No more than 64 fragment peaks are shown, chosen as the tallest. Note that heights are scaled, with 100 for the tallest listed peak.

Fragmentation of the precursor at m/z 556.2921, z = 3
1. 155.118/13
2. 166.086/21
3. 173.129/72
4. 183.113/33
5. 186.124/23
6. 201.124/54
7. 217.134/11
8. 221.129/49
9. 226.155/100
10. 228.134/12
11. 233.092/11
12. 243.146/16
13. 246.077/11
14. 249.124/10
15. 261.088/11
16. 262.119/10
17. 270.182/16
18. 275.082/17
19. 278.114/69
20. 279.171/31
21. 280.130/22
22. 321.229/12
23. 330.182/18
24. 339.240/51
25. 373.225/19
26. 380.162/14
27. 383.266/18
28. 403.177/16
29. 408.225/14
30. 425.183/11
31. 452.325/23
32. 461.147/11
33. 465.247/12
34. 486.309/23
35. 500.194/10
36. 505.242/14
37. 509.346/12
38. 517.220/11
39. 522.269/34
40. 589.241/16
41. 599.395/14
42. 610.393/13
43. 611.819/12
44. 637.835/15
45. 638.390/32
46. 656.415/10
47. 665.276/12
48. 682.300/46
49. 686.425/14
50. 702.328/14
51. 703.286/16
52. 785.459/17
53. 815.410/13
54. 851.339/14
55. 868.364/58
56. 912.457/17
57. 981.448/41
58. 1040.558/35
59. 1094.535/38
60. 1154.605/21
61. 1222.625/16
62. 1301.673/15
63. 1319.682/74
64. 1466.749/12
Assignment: VTFPKLIGEC(+57.02)GGKNF (0.99)
Molecular formula: C76H119N19O21S; Monoisotopic mass: 1665.8549 Da; Matched intensity: 69%; Protein match: Multifunctional fusion protein (alh-6, G5EC31); Position in protein: 306-320; Taxon: Caenorhabditis elegans; Measured neutral mass: 1665.854 Da; Residues whose order the peaks leave open: V1-T2, G8-E9
Fragment matches:
1. 155.118/13 [?]
2. 166.086/21 [y1]
3. 173.129/72 [a2]
4. 183.113/33 [b2-H2O]
5. 186.124/23 [internal GK]
6. 201.124/54 [b2]
7. 217.134/11 [?]
8. 221.129/49 [internal TF-CO]
9. 226.155/100 [internal PK]
10. 228.134/12 [?]
11. 233.092/11 [?]
12. 243.146/16 [internal KN]
13. 246.077/11 [?]
14. 249.124/10 [internal TF]
15. 261.088/11 [?]
16. 262.119/10 [y2-H2O]
17. 270.182/16 [?]
18. 275.082/17 [internal C(+57.02)GG]
19. 278.114/69 [?]
20. 279.171/31 [?]
21. 280.130/22 [y2]
22. 321.229/12 [?]
23. 330.182/18 [b3-H2O]
24. 339.240/51 [internal PKL]
25. 373.225/19 [internal FPK]
26. 380.162/14 [?]
27. 383.266/18 [?]
28. 403.177/16 [internal C(+57.02)GGK]
29. 408.225/14 [y3]
30. 425.183/11 [?]
31. 452.325/23 [internal PKLI]
32. 461.147/11 [?]
33. 465.247/12 [y4]
34. 486.309/23 [internal FPKL]
35. 500.194/10 [?]
36. 505.242/14 [y5-NH3]
37. 509.346/12 [internal PKLIG]
38. 517.220/11 [?]
39. 522.269/34 [y5]
40. 589.241/16 [?]
41. 599.395/14 [?]
42. 610.393/13 [?]
43. 611.819/12 [y11^2]
44. 637.835/15 [?]
45. 638.390/32 [internal PKLIGE]
46. 656.415/10 [?]
47. 665.276/12 [y6-NH3]
48. 682.300/46 [y6]
49. 686.425/14 [b6]
50. 702.328/14 [?]
51. 703.286/16 [?]
52. 785.459/17 [?]
53. 815.410/13 [?]
54. 851.339/14 [y8-NH3]
55. 868.364/58 [y8]
56. 912.457/17 [?]
57. 981.448/41 [y9]
58. 1040.558/35 [?]
59. 1094.535/38 [y10]
60. 1154.605/21 [?]
61. 1222.625/16 [y11]
62. 1301.673/15 [y12-H2O]
63. 1319.682/74 [y12]
64. 1466.749/12 [y13]

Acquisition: The biological material was derived from Caenorhabditis elegans. Sample conditions: strain: syp-4::ha(ie29); gfp::cosa-1(meIs8); genotype: HA-tagged SYP-4, GFP-tagged COSA-1; material: meiotic nuclei from germline; time: young adult (48 hours after L1); medium: peptone-enriched nematode growth medium with E. coli OP50; treatment: bait: anti-HA antibody (SYP-4::HA); extract: anti-HA immunoprecipitation, in-gel digestion. Proteins were cut into peptides with chymotrypsin.